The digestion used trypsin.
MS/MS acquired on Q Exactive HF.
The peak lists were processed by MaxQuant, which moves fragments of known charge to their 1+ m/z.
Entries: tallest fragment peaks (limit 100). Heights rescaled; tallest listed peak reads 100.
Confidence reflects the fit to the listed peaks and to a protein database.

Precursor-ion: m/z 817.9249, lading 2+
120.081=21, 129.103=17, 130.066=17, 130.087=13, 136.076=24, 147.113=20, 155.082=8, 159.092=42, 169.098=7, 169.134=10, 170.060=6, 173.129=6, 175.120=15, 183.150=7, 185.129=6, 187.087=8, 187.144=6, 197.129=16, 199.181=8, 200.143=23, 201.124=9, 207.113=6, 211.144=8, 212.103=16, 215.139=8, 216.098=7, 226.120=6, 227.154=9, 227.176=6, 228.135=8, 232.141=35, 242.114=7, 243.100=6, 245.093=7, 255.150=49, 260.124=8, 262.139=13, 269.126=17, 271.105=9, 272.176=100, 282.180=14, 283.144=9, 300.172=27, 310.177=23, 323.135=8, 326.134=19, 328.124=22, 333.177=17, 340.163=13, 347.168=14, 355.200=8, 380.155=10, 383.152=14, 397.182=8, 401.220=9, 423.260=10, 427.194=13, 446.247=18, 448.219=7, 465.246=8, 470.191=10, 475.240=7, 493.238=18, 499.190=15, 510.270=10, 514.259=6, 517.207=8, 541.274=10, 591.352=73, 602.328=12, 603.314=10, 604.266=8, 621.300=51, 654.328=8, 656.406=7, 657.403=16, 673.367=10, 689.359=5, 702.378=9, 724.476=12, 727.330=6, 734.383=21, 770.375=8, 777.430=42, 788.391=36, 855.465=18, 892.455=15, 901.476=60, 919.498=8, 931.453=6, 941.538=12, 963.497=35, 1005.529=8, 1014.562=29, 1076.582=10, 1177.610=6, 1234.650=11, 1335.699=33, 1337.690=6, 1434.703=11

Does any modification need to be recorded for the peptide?
None.

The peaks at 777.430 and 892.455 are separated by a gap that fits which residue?
The spacing comes out at 115.025. That corresponds to aspartate (D), residue mass 115.027.

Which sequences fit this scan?
WLTGTIADWPALYK
Match confidence: high, 90%

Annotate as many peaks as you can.
147.113 -> y1, 310.177 -> y2, 423.260 -> y3, 591.352 -> y5, 777.430 -> y6, 892.455 -> y7, 963.497 -> y8, 1076.582 -> y9, 1234.650 -> y11, 1335.699 -> y12, 300.172 -> b2, 401.220 -> b3, 129.103 -> y1-18, 130.087 -> y1-17, 541.274 -> b5-18, 272.176 -> a2, 242.114 -> int TGT-18, 260.124 -> int TGT, 282.180 -> int PAL, 136.076 -> immonium Y, 159.092 -> immonium W

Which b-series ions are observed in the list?
b2 and b3.

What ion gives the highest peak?
The peak at m/z 272.176 is the ion a2, which here means the first 2 residues (WL), charge 1+, minus CO.